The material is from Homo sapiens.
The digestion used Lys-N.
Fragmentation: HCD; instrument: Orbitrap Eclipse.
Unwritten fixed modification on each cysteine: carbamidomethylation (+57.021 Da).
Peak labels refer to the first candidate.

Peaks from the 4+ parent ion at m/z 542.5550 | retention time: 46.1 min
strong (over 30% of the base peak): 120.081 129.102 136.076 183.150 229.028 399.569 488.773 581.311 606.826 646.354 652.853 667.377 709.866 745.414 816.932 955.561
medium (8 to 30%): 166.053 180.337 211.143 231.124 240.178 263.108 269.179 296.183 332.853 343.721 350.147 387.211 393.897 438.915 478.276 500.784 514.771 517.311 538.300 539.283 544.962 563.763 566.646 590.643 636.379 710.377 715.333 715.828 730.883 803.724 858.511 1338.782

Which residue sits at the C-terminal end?
That is glutamine (Q).

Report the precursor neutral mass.
First m/z − 1.00728, then × 4: 2166.191 Da.

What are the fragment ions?
mz,ion
955.561,y8
129.102,b2 2+
745.414,y6
646.354,y5
816.932,b14-H2O 2+
606.826,b10 2+
183.150,internal PI-CO
652.853,y11 2+
709.866,y12 2+
858.511,y7
211.143,internal PI
517.311,y4
636.379,b5
350.147,internal PDH
478.276,y8 2+
538.300,b9 2+

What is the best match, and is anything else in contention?
KKHLEINPDHPIVETLRQ 0.99

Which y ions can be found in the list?
y4, y5, y6, y7, y8, y11 and y12.

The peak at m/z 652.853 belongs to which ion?
For m/z 652.853, the assignment is y11 2+: the last 11 residues (PDHPIVETLRQ), charge 2+.

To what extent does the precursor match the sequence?
m/z calculated: 542.5550. Resulting error: 0.0 ppm.